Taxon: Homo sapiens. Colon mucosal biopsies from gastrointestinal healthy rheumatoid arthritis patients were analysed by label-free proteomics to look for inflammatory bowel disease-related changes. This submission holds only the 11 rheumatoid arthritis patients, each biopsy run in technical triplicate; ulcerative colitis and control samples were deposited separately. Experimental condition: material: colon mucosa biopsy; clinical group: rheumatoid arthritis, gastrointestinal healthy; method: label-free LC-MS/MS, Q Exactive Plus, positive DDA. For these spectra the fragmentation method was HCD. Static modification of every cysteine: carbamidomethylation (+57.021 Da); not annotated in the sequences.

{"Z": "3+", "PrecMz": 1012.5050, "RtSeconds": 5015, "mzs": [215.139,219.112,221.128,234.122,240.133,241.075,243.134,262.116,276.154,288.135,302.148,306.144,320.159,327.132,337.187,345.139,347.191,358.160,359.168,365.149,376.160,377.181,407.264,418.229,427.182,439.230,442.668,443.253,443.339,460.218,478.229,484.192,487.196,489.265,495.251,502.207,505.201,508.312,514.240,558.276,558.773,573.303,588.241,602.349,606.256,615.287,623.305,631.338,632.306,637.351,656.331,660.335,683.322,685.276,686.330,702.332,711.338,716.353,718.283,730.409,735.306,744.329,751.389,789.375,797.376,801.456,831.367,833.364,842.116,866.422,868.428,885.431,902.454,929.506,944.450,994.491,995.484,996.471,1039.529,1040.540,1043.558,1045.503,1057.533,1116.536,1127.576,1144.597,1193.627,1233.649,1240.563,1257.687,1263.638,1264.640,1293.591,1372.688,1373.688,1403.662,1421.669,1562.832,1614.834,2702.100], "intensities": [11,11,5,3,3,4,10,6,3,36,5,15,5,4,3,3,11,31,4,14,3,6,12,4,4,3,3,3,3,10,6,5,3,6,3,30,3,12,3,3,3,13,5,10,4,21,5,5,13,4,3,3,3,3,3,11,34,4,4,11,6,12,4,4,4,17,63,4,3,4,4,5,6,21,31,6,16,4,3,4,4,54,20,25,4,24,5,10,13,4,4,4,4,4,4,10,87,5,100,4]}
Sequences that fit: {"[Acetyl]-PASDTYIVFGEAKIEDLSQQAQLAAAEK": "50%", "PASDTYIVFGEAK[Acetyl]IEDLSQQAQLAAAEK": "35%"}
The site of the modification is ambiguous.
Fragment assignments, taking the likeliest candidate:
m/z 276.15: y2
m/z 347.19: y3
m/z 418.23: y4
m/z 489.27: y5
m/z 602.35: y6
m/z 730.41: y7
m/z 801.46: y8
m/z 929.51: y9
m/z 1144.60: y11
m/z 1257.69: y12
m/z 1372.69: y13
m/z 751.39: y14(2+)
m/z 1614.83: y15
m/z 1293.59: b12
m/z 1421.67: b13
m/z 711.34: b13(2+)
m/z 1040.54: y10-NH3
m/z 1127.58: y11-NH3
m/z 1403.66: b13-H2O
m/z 702.33: b13-H2O(2+)
m/z 1045.50: b19-NH3(2+)
m/z 358.16: int. IED
m/z 1373.69: y13 M+1